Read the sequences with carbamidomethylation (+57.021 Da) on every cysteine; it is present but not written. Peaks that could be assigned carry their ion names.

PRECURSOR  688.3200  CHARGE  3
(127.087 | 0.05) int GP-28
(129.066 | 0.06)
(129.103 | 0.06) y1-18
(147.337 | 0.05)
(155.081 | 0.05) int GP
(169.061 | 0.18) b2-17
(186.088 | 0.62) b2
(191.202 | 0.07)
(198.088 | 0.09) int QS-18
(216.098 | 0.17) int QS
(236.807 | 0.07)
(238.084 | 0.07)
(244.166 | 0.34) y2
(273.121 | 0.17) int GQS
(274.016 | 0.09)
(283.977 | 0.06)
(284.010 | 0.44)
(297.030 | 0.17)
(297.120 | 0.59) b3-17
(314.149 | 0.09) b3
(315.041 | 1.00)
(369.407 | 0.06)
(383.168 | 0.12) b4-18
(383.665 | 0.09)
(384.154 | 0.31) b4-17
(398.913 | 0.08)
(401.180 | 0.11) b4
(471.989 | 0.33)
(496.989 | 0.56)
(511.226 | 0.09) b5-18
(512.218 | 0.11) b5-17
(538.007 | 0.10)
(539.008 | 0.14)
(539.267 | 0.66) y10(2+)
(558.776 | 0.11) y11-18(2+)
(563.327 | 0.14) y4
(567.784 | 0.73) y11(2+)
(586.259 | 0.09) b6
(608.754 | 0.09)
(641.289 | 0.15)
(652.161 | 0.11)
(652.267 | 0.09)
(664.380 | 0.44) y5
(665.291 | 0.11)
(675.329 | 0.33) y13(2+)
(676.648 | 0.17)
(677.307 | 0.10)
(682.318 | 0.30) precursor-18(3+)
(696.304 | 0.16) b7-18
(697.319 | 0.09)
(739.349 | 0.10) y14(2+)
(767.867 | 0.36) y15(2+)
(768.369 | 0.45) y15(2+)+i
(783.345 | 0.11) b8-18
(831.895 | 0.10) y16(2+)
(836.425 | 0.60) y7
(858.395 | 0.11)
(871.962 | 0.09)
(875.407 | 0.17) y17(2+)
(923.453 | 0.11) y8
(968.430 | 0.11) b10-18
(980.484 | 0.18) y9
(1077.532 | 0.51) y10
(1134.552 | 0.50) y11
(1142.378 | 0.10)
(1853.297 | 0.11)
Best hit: QGQSQGQSQGPGSGDTYRPK (prob. 90%)
Mass error: -4.0 ppm | Source protein: C-Jun-amino-terminal kinase-interacting protein 1 (MAPK8IP1, Q9UQF2) | Protein positions: 140-159 | Protein's organism: Homo sapiens | Order not shown by the fragments: Q1-G2, S8-Q9, G14-D15, Y17-R18, P19-K20

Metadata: Sample origin: Homo sapiens. Fragmented by HCD.